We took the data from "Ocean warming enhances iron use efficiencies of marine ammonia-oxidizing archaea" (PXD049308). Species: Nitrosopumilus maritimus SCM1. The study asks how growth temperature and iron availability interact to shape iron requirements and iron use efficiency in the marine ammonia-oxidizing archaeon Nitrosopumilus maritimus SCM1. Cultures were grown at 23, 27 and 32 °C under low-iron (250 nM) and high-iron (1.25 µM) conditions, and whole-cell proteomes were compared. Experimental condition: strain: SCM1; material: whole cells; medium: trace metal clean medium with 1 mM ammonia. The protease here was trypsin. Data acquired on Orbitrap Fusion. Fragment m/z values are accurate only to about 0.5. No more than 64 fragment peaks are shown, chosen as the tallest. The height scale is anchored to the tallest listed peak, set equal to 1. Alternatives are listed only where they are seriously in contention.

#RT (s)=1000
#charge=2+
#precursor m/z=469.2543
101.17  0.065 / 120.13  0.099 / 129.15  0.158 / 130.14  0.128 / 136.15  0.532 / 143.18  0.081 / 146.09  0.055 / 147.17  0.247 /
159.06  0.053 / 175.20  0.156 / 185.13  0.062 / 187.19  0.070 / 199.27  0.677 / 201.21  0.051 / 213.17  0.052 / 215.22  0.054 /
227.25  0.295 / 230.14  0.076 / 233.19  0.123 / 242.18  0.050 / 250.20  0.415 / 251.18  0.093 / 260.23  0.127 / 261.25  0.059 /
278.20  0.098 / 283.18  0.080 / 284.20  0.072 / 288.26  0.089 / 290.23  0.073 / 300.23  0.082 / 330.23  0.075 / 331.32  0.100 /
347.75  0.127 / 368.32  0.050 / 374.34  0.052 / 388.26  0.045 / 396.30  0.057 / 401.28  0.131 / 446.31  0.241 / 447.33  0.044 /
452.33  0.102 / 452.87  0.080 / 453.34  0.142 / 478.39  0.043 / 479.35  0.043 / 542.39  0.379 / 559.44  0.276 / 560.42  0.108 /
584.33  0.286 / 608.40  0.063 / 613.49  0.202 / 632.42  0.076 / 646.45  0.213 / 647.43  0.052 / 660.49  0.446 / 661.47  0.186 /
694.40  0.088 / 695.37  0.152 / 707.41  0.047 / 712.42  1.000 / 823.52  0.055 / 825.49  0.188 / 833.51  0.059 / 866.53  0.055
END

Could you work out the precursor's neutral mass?
It comes to 936.494 Da, via (m/z − 1.00728) × 2.

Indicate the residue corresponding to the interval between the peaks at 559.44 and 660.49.
The residue mass of threonine (T) is 101.05, which matches the gap of 101.05.

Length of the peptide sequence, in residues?
Length: 8 residues.

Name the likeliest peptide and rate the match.
#1 NYTIDAIK (99%)

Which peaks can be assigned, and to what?
- y1, 147.17
- y2, 260.23
- y3, 331.32
- y4, 446.31
- y5, 559.44
- y6, 660.49
- y7, 823.52
- b2, 278.20
- y1-H2O, 129.15
- y2-H2O, 242.18
- y5-NH3, 542.39
- a2, 250.20
- imm(Y), 136.15
- y4 isotope, 447.33
- y5 isotope, 560.42
- y6 isotope, 661.47

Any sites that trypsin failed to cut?
Zero missed sites.

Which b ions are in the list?
b2.

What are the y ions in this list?
y1, y2, y3, y4, y5, y6 and y7.

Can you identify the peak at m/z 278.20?
The ion observed at m/z 278.20 is b2. It represents the first 2 residues (NY), charge 1+.